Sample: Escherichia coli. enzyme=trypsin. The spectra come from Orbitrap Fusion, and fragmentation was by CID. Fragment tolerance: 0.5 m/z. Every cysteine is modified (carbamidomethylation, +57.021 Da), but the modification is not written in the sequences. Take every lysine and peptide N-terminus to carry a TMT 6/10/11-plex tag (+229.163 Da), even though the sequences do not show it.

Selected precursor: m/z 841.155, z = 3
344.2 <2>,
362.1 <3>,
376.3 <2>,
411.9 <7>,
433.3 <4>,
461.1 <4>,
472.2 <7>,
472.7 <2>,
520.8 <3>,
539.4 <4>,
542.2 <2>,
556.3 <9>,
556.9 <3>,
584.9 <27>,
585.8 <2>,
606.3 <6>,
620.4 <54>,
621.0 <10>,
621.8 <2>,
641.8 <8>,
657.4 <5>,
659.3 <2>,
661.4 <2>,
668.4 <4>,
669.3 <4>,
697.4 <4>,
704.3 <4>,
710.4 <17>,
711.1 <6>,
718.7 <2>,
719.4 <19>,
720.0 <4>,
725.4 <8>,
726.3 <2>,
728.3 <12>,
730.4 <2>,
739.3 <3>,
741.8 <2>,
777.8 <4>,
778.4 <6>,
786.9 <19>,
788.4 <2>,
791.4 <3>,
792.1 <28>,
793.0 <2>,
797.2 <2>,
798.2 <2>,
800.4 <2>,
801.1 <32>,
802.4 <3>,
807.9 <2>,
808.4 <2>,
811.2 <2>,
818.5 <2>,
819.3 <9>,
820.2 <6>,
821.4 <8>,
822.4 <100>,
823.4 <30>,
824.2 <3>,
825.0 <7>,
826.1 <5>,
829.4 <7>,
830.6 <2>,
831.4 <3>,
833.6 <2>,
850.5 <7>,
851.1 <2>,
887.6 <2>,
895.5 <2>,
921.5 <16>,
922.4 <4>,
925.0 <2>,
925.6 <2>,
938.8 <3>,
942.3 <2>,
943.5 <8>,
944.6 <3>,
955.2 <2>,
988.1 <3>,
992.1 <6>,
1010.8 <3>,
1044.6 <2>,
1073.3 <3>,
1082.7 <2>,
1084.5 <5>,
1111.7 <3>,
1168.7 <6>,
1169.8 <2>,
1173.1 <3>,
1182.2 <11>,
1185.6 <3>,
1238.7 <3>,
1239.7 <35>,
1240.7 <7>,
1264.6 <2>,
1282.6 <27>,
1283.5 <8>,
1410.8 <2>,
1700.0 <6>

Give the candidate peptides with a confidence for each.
{"EKINPAGAPTYVPGEYK": 0.99}

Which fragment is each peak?
376.3 y1 | 539.4 y2 | 725.4 y4 | 822.4 y5 | 921.5 y6 | 1084.5 y7 | 1185.6 y8 | 1282.6 y9 | 641.8 y9(2+) | 1410.8 y11 | 943.5 b4 | 520.8 b5(2+) | 1111.7 b6 | 556.3 b6(2+) | 1168.7 b7 | 1239.7 b8 | 620.4 b8(2+) | 719.4 b10(2+) | 801.1 b11(2+) | 1700.0 b12 | 850.5 b12(2+) | 992.1 b15(2+) | 1264.6 y9-H2O | 925.6 b4-H2O | 710.4 b10-H2O(2+) | 792.1 b11-H2O(2+) | 584.9 b7(2+) or y8-NH3(2+) | 726.3 y4 isotope | 823.4 y5 isotope | 922.4 y6 isotope | 944.6 b4 isotope | 1169.8 b7 isotope | 1240.7 b8 isotope | 1283.5 y9 isotope

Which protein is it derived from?
Trigger factor (tig, P0A851), residues 82 to 98.

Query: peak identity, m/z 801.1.
The peak at m/z 801.1 is b11(2+): the first 11 residues (EKINPAGAPTY), charge 2+.

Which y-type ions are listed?
y1, y2, y4, y5, y6, y7, y8, y9 and y11.

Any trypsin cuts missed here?
Yes, 1; the enzyme did not cut after K2.